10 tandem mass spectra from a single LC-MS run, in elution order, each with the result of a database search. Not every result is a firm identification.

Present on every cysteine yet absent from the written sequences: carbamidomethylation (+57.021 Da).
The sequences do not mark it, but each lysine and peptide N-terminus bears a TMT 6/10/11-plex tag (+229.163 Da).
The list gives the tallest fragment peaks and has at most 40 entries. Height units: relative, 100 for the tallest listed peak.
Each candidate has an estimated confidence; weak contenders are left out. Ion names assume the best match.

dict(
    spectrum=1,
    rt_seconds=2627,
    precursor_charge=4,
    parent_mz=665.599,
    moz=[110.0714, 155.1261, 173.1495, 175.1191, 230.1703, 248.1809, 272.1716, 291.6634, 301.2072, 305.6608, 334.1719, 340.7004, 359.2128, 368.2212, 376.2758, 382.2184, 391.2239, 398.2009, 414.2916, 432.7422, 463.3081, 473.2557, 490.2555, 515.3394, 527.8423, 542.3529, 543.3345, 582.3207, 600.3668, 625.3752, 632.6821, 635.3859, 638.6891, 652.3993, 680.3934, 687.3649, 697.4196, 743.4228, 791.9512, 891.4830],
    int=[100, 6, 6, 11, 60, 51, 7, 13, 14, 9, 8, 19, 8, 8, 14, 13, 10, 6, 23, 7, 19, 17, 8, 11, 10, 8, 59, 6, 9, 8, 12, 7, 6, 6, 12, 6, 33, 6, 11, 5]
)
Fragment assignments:
  110.0714 immonium H
  230.1703 tag ion
  301.2072 b1+
  340.7004 b4++
  376.2758 y1+
  382.2184 b5-H3PO4++
  414.2916 b2+
  463.3081 y2+
  490.2555 b7-H3PO4++
  515.3394 a3+
  527.8423 y5++
  543.3345 b3+
  600.3668 y3+
  635.3859 y7++
  652.3993 a4+
  680.3934 b4+
  697.4196 y4+
  743.4228 y9++
  791.9512 y10++
  891.4830 y12-NH3++
ID: ALQ(+0.98)HT(+79.97)ESPSETNKPHSK - 0.90
PTMs: deamidation on Q3 and phosphorylation on T5
Molecular formula: C103[13C]12H187N27[15N]3O39P

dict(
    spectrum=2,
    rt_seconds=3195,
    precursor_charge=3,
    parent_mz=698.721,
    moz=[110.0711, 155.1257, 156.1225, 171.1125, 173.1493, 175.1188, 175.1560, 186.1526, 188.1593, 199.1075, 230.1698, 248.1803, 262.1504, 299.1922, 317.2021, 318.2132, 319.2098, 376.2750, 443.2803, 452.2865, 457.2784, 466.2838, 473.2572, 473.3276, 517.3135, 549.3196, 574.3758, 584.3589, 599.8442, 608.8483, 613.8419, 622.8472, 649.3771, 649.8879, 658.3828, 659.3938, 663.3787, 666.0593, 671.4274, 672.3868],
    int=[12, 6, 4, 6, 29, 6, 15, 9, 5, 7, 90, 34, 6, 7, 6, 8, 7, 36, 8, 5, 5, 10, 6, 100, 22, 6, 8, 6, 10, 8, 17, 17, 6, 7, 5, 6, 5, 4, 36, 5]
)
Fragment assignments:
  230.1698 tag ion
  317.2021 b1+
  376.2750 y1+
  457.2784 b4-H2O++
  466.2838 b4++
  473.3276 y2+
  549.3196 b6-H3PO4++
  574.3758 y3+
  584.3589 int(KEP)
  613.8419 b7-H3PO4++
  663.3787 b8-H3PO4++
  666.0593 prec-H3PO4+++
  671.4274 y4+
ID: SQKEPS(+79.97)EVPTPK - 0.90; S(+79.97)QKEPSEVPTPK - 0.10
Localization is not certain.
PTMs: phosphorylation on S6
Molecular formula: C81[13C]12H156N18[15N]3O30P

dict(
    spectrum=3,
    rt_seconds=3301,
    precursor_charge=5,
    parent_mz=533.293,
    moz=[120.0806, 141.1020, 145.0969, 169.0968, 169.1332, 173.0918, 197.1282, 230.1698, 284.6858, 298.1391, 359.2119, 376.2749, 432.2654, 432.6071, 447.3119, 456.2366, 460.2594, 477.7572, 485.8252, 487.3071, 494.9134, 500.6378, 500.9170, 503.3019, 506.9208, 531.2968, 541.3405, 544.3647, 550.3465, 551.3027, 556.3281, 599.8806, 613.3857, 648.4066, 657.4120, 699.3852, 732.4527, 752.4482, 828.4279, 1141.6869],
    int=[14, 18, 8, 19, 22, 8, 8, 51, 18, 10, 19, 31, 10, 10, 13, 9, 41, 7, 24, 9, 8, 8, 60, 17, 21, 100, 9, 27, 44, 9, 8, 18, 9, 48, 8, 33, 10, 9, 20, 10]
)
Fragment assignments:
  141.1020 int(AP-CO)
  145.0969 int(TA-CO)
  169.0968 int(AP)
  169.1332 int(PV-CO)
  173.0918 int(TA)
  197.1282 int(PV)
  230.1698 tag ion
  298.1391 int(PAE)
  359.2119 b1+
  376.2749 y1+
  432.2654 a2+
  447.3119 y2+
  460.2594 b2+
  485.8252 y5-H3PO4++
  487.3071 int(EK)
  503.3019 a3+
  531.2968 b3+
  544.3647 y3+
  550.3465 y6-H3PO4++
  599.8806 y7-H3PO4++
  613.3857 y4-H3PO4+
  648.4066 y8-H3PO4++
  699.3852 b5+
  732.4527 y10-H3PO4++
  828.4279 b6+
ID: ETAPAETATPAPVEKS(+79.97)PAK - 0.99
PTMs: phosphorylation on S16
Molecular formula: C106[13C]12H196N24[15N]3O39P

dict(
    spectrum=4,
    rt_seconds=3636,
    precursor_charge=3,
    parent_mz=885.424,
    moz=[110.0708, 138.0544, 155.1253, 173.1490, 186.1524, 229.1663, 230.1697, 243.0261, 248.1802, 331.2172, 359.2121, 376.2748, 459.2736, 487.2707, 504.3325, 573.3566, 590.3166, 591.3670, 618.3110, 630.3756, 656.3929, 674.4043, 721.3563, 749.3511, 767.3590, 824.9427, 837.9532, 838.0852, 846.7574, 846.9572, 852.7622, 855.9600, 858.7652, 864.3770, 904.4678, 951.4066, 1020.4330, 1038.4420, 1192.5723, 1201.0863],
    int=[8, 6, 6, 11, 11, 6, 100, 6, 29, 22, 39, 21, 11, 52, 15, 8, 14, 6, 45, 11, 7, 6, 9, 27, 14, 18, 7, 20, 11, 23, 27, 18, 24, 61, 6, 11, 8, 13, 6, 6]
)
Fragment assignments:
  230.1697 tag ion
  331.2172 a1+
  359.2121 b1+
  376.2748 y1+
  459.2736 a2+
  487.2707 b2+
  504.3325 y2+
  573.3566 y3-H2O+
  590.3166 a3+
  591.3670 y3+
  618.3110 b3+
  674.4043 y4-H2O+
  721.3563 a4+
  749.3511 b4+
  846.9572 y15-H3PO4++
  852.7622 prec-H3PO4+++
  864.3770 b5+
  904.4678 y16-H3PO4++
  1020.4330 b7-H3PO4+
ID: EQMMN(+0.98)S(+79.97)SISSGSGSLRTSQK - 0.90
PTMs: deamidation on N5 and phosphorylation on S6
Molecular formula: C98[13C]8H183N28[15N]2O42PS2

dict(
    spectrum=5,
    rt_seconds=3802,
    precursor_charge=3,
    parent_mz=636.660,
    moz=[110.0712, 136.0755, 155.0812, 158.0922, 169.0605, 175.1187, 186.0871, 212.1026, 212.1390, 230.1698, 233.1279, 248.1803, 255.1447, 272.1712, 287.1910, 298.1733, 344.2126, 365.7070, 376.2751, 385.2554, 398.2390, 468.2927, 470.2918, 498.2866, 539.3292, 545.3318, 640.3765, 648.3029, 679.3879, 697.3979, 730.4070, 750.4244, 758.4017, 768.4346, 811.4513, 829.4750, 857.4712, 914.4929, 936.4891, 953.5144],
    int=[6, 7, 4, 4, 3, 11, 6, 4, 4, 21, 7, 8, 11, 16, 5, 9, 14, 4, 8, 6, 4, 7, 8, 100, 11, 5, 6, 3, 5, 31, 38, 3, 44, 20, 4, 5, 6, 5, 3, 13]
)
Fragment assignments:
  136.0755 immonium Y
  155.0812 int(GP)
  158.0922 y1-NH3+
  175.1187 y1+
  186.0871 int(GQ)
  212.1026 int(GPG)
  230.1698 tag ion
  255.1447 y2-NH3+
  272.1712 y2+
  287.1910 b1+
  344.2126 b2+
  385.2554 y3+
  468.2927 y4-H3PO4+
  470.2918 a4+
  498.2866 b4+
  539.3292 y5-H3PO4+
  640.3765 y6-H3PO4+
  697.3979 y7-H3PO4+
  730.4070 a6+
  758.4017 b6+
  768.4346 y8-H3PO4+
  829.4750 a7+
  857.4712 b7+
  914.4929 b8+
  953.5144 y10-H3PO4+
ID: GGPGPYVGQAGTAT(+79.97)LPR - 0.95
PTMs: phosphorylation on T14
Molecular formula: C78[13C]4H132N22[15N]O27P

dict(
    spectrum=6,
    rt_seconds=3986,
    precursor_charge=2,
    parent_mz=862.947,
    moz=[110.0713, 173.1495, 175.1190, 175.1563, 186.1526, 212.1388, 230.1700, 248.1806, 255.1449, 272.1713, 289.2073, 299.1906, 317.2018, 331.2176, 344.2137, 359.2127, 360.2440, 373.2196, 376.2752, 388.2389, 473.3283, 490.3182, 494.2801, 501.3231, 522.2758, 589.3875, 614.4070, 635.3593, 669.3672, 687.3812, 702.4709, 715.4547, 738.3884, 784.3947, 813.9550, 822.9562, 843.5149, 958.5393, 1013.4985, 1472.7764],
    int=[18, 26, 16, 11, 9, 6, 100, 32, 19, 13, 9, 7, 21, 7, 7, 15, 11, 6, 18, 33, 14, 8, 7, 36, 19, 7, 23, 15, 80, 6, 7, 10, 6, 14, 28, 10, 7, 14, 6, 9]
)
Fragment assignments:
  175.1190 y1+
  230.1700 tag ion
  255.1449 y2-NH3+
  272.1713 y2+
  289.2073 a1+
  317.2018 b1+
  360.2440 a2+
  388.2389 b2+
  473.3283 a3+
  501.3231 b3+
  614.4070 b4+
  669.3672 y7-H3PO4+
  715.4547 b5+
  784.3947 y8-H3PO4+
  813.9550 prec-H3PO4++
  843.5149 b6+
  958.5393 b7+
  1013.4985 y10-H3PO4+
ID: SALLTQN(+0.98)GT(+79.97)GSLPR - 0.90
PTMs: deamidation on N7 and phosphorylation on T9
Molecular formula: C67[13C]4H123N19[15N]O27P

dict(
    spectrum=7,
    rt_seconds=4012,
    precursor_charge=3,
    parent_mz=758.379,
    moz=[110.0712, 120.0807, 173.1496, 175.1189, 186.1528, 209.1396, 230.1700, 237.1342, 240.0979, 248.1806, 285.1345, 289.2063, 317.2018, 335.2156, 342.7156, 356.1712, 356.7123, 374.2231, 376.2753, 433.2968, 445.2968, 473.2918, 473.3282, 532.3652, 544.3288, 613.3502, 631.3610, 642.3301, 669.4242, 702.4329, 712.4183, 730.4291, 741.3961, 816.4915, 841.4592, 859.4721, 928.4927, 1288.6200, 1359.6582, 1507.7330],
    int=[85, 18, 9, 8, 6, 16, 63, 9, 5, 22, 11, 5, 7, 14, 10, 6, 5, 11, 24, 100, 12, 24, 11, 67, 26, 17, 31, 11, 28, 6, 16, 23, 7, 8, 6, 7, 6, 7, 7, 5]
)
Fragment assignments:
  110.0712 immonium H
  120.0807 immonium F
  209.1396 int(HV-CO)
  230.1700 tag ion
  237.1342 int(HV)
  285.1345 int(FH)
  289.2063 a1+
  317.2018 b1+
  335.2156 y4++
  356.1712 int(AFH)
  374.2231 b2+
  376.2753 y1+
  433.2968 y2+
  445.2968 a3+
  473.2918 b3+
  532.3652 y3+
  544.3288 b4+
  613.3502 b5-H2O+
  631.3610 b5+
  669.4242 y4+
  702.4329 a6+
  712.4183 b6-H2O+
  730.4291 b6+
  816.4915 y5+
  841.4592 b7-H2O+
  859.4721 b7+
  928.4927 b8-H3PO4+
  1288.6200 b12-H3PO4+
  1359.6582 b13-H3PO4+
ID: SGVASVES(+79.97)SSGEAFHVGK - 0.55; SGVASVESSS(+79.97)GEAFHVGK - 0.25; SGVASVESS(+79.97)SGEAFHVGK - 0.20
Localization is not certain.

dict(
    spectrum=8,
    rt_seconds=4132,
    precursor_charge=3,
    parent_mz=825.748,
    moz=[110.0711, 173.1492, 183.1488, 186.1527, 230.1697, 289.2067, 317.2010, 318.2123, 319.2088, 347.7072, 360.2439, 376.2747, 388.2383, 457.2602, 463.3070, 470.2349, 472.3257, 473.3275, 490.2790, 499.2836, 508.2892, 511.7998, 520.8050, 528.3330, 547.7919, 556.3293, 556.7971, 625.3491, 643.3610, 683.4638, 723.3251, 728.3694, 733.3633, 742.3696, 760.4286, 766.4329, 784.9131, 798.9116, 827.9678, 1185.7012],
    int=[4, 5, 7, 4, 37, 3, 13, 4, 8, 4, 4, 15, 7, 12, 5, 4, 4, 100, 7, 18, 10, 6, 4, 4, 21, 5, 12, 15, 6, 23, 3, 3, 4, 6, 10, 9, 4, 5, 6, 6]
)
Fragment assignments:
  230.1697 tag ion
  289.2067 a1+
  317.2010 b1+
  360.2439 a2+
  376.2747 y1+
  388.2383 b2+
  457.2602 b3-H3PO4+
  473.3275 y2+
  499.2836 b8-H3PO4++
  556.3293 b4-H3PO4+
  643.3610 b5-H3PO4+
  683.4638 y4+
  723.3251 b5-H2O+
ID: SAS(+79.97)VSPTRNSS(+79.97)NTLPIPK with an M+1 precursor - 0.30; SAS(+79.97)VSPTRNSSNT(+79.97)LPIPK with an M+1 precursor - 0.25; SAS(+79.97)VSPTRNS(+79.97)SNTLPIPK with an M+1 precursor - 0.25; SAS(+79.97)VSPT(+79.97)RNSSNTLPIPK with an M+1 precursor - 0.10
Localization is not certain.

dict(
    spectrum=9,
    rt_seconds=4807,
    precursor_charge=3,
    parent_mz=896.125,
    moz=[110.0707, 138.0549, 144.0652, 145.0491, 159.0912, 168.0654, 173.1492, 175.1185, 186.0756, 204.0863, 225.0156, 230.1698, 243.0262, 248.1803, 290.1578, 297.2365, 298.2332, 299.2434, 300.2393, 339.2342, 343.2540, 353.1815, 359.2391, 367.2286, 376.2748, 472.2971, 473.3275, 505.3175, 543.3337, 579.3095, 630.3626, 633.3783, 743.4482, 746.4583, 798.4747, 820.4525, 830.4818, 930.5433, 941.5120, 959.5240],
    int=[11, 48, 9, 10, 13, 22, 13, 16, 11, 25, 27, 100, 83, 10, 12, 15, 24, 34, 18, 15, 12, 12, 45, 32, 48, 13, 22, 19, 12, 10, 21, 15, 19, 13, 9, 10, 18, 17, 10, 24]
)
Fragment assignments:
  230.1698 tag ion
  343.2540 b1+
  376.2748 y1+
  472.2971 b2+
  505.3175 y2+
  543.3337 b3+
  630.3626 b4+
  633.3783 y3+
  743.4482 b5+
  746.4583 y4+
  830.4818 b6+
  930.5433 y6+
  941.5120 b7-H2O+
  959.5240 b7+
ID: IEASLSEVS(+79.97)EAGASNPSLQEK with an M+2 precursor - 0.65; IEASLSEVSEAGAS(+79.97)NPSLQEK with an M+2 precursor - 0.30
Localization is not certain.

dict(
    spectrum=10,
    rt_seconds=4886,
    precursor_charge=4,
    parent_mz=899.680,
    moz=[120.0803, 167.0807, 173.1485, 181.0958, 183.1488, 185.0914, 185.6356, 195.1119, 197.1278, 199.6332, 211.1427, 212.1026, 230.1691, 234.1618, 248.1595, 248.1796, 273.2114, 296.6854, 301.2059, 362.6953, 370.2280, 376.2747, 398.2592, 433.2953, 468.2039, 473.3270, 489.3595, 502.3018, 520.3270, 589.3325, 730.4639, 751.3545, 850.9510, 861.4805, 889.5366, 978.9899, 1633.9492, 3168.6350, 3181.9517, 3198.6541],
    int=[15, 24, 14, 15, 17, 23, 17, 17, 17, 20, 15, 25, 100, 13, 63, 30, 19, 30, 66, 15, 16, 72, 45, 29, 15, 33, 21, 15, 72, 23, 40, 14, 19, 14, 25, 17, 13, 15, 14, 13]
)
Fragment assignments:
  230.1691 tag ion
  273.2114 a1+
  301.2059 b1+
  376.2747 y1+
  398.2592 b2+
  433.2953 y2+
  502.3018 int(PPPPI)
  520.3270 y3+
  589.3325 int(PPPPIS)
  730.4639 y5+
  889.5366 b7+
ID: APPPPISPTQLS(+79.97)DVS(+79.97)S(+79.97)PRSITST(+79.97)PLSGK - 0.15; APPPPISPT(+79.97)QLS(+79.97)DVSS(+79.97)PRSITST(+79.97)PLSGK - 0.10; APPPPISPT(+79.97)QLSDVS(+79.97)S(+79.97)PRSITST(+79.97)PLSGK - 0.10; APPPPISPTQLS(+79.97)DVS(+79.97)S(+79.97)PRSITS(+79.97)TPLSGK - 0.05
Localization is not certain.

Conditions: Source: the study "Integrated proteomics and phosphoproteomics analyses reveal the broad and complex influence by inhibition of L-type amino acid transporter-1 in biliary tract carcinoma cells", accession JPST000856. Sample from Homo sapiens. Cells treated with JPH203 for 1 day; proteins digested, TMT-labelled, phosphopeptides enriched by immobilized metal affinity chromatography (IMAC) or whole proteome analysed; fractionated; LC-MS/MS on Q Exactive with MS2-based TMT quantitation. Sample conditions: strain: HuCCT1; material: biliary tract cancer cells; extract: IMAC phosphopeptide enrichment. Proteolysis: trypsin. Instrument for these spectra: Q Exactive.